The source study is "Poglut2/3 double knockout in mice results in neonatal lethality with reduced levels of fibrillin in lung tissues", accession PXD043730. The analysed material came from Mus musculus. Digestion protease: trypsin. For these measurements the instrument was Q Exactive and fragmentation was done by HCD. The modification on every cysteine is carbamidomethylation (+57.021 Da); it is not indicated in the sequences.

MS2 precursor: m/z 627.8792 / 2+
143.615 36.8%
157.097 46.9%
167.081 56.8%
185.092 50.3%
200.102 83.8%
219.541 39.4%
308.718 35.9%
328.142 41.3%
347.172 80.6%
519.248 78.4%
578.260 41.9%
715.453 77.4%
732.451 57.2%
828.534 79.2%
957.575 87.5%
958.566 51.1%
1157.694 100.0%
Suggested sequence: PSIELTNLLVR, probable, 90%
Mods: none | Calculated monoisotopic mass: 1253.7343 Da | Bond coverage: 5 of 10 | Taxon: Mus musculus | Neutral mass: 1253.744 Da | Termini: one end was not made by the enzyme | Order not shown by the fragments: T6-R11
Interpreted peaks:
mz,ion
715.45,y6
828.53,y7
957.58,y8
1157.69,y10
185.09,b2
167.08,b2-H2O
157.10,a2